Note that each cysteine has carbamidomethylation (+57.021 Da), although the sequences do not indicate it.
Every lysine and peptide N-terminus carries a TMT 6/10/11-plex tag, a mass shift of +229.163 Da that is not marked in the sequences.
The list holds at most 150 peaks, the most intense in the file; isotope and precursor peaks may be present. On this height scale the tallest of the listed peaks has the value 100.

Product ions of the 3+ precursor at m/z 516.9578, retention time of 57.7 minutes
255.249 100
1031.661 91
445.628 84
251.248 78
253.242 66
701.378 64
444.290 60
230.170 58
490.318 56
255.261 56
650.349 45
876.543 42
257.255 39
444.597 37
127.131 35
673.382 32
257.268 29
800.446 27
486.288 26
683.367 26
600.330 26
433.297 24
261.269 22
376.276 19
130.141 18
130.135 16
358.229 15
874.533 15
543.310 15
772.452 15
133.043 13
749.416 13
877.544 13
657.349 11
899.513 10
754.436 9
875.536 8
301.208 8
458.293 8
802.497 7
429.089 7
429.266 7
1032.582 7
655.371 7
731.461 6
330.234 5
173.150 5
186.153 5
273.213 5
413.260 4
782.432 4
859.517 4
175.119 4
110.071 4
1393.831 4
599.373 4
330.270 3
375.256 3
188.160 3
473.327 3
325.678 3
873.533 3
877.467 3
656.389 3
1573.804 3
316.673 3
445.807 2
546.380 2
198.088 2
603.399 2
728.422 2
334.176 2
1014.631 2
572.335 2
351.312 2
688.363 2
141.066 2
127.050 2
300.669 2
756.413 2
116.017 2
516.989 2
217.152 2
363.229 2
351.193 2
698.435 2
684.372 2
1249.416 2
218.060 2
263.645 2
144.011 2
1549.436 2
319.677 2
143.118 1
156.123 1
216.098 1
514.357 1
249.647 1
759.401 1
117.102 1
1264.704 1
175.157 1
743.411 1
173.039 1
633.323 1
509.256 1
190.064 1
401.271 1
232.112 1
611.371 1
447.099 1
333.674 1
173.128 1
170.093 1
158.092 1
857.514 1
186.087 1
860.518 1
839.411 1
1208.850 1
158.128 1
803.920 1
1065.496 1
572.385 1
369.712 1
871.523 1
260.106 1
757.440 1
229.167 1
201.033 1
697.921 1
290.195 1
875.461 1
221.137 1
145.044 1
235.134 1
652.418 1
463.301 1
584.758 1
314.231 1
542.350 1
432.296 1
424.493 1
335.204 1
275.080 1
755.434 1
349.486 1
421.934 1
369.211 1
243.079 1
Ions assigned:
mz,ion
127.131,reporter
130.135,reporter
130.141,reporter
133.043,C(cam) immonium
198.088,int GGT-H2O
216.098,int GGT
217.152,y2^2+
230.170,tag ion
275.080,int CGG
325.678,y4^2+
330.234,a1
358.229,b1
376.276,y1
433.297,y2
458.293,a2
486.288,b2
490.318,y3
543.310,b3
572.335,a4
600.330,b4
633.323,y4-NH3
650.349,y4
673.382,a5
683.367,b5-H2O
684.372,b5-H2O isotope
701.378,b5
749.416,y5
772.452,a6
782.432,b6-H2O
800.446,b6
871.523,a7
899.513,b7
Best match: QQGGTVVCGGK
Conf.: 99%
Also possible: none
Modified residues: only the fixed ones; Formula: C59[13C]8H115N17[15N]2O20S; Calculated mass: 1547.8496 Da; Mass error: +1.3 ppm; Intensity explained: 37%; Bond coverage: 10 of 10; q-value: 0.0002; Source protein: Alpha-aminoadipic semialdehyde dehydrogenase (A0A3Q2CLA6); Taxon: Cyprinodon variegatus; Measured neutral mass: 1547.852 Da; Residues the ladder does not order: none

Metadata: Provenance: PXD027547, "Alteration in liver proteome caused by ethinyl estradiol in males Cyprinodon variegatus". Sample source (organism): Cyprinodon variegatus. Conditions of this sample: run type: fraction series; material: liver; sex: male; TMT mix: 5 ethinyl estradiol 100 ng/L pools and 5 solvent control (DMSO) pools; time: 7 days exposure. The proteins underwent trypsin digestion. Spectrometer: LTQ Orbitrap Elite.